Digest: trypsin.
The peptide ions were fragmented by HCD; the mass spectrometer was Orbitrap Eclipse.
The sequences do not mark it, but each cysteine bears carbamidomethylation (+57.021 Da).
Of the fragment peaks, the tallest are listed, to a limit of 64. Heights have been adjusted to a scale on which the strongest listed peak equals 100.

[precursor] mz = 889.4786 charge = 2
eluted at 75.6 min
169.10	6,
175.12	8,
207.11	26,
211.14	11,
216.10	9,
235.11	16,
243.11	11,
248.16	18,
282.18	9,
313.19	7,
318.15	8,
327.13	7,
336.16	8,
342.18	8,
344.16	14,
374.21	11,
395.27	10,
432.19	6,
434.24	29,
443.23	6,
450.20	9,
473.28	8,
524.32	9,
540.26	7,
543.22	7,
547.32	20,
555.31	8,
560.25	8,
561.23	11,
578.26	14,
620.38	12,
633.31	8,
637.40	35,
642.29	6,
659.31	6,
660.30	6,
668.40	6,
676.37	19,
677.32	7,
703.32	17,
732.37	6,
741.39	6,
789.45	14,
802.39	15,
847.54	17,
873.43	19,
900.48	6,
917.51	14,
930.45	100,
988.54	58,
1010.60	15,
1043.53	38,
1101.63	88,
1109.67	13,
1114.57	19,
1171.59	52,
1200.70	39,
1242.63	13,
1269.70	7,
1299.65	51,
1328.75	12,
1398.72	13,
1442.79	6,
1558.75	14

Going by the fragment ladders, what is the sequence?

The 2+ precursor at m/z 889.4786 corresponds to a neutral mass of 1776.943 Da.

The y ladder begins at 19.018 (water plus a proton) and is read from the C-terminus:
y2 248.16: +229.14 = a gap, perhaps K + T
y3 434.24: +186.08 = W
y4 547.32: +113.08 = L/I
y5 676.37: +129.05 = E
y6 789.45: +113.08 = L/I
y7 917.51: +128.06 = Q
y8 988.54: +71.03 = A
y9 1101.63: +113.09 = L/I
y10 1200.70: +99.07 = V
y11 1328.75: +128.05 = Q
y12 1442.79: +114.04 = N
What remains between the final y ion and the whole peptide (MH+)? 335.16 = residues left unassigned

Reading from the N-terminal end, the b series starts at a proton (1.007):
b2 235.11: +234.10 = a gap, perhaps A + Y, or F + S, or H + P
b3 336.16: +101.05 = T
b4 450.20: +114.04 = N
b5 578.26: +128.06 = Q
b6 677.32: +99.06 = V

Sequence with mass gaps: <234.10>TNQVLAQLELW<229.14>. L stands for leucine or isoleucine, which have the same mass.

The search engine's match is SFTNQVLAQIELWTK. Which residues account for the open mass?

- SF: calculated 234.100, observed 234.10
- TK: calculated 229.143, observed 229.14
The whole peptide comes to 1776.941 Da, against 1776.943 measured.

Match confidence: 0.99
Explained peaks: a2 (207.11), int. TN (216.10), b2 (235.11), int. NQ (243.11), y2 (248.16), int. LAQ (313.19), b3-H2O (318.15), b3 (336.16), int. NQV (342.18), int. TNQ (344.16), b4-H2O (432.19), y3 (434.24), int. TNQV (443.23), b4 (450.20), y4 (547.32), b5-H2O (560.25), b5-NH3 (561.23), b5 (578.26), b6-H2O (659.31), b6-NH3 (660.30), y5 (676.37), b6 (677.32), y6 (789.45), y7-NH3 (900.48), y7 (917.51), y8 (988.54), y9 (1101.63), y10 (1200.70), y11 (1328.75), y12 (1442.79)